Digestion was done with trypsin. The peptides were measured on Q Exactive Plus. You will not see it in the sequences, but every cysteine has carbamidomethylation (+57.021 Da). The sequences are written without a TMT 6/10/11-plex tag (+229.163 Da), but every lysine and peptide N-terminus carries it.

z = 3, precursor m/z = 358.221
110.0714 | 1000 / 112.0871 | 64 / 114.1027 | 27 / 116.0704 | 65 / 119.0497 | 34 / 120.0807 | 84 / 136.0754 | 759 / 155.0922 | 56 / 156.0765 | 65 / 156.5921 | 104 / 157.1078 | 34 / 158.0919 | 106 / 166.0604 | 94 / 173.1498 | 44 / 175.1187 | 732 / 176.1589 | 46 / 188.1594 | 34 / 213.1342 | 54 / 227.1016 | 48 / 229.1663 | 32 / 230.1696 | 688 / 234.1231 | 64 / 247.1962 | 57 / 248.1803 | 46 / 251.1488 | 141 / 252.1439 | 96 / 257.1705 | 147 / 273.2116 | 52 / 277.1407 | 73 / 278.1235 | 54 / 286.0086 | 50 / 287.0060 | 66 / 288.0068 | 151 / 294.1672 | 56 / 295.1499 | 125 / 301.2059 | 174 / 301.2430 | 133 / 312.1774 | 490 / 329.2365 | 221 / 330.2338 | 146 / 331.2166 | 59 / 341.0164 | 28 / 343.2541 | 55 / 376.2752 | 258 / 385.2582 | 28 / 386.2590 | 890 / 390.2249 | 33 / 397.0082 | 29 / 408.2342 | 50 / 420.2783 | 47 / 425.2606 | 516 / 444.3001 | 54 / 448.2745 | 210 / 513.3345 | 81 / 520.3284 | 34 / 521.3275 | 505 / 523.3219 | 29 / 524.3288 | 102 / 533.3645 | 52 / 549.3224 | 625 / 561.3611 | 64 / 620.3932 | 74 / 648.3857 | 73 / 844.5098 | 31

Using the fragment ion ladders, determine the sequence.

The precursor has m/z 358.221 and charge 3+, which gives a neutral mass of 1071.641 Da.

y series, C-terminal end first, starting from the mass of water plus a proton (19.018):
y1 175.1187: +156.1009 = R
y2 312.1774: +137.0587 = H
y3 425.2606: +113.0832 = L/I
y4 524.3288: +99.0682 = V
Beyond the last y ion, up to the whole peptide (MH+): 548.32 = maybe R + Y, after taking off the terminal +229.16; order not shown

The b series goes from the N-terminus, and its starting value is a proton (1.007):
b1 329.2365: +328.2292 = V with the terminal +229.16
b2 386.2590: +57.0225 = G
b3 549.3224: +163.0634 = Y
b4 648.3857: +99.0633 = V
Beyond the last b ion, up to the whole peptide (MH+, less water): 406.25 = a gap of unknown composition

Record: peptide VGYVLHR, matched; mass 1071.639 Da, calculated. Caveat: nothing in these steps tells L from I.

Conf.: 0.99
Fragment annotation: y1 at 175.12; y2 at 312.18; y2²⁺ at 156.59; y3 at 425.26; y3²⁺ at 213.13; y4 at 524.33; b1 at 329.24; b2 at 386.26; b3 at 549.32; b4 at 648.39; y1-H2O at 157.11; y1-NH3 at 158.09; y2-H2O at 294.17; y2-NH3 at 295.15; y3-NH3 at 408.23; a1 at 301.24; a3 at 521.33; a4 at 620.39; internal-LH at 251.15; imm H at 110.07; imm R-NH3 at 112.09; imm Y at 136.08; intact tag at 230.17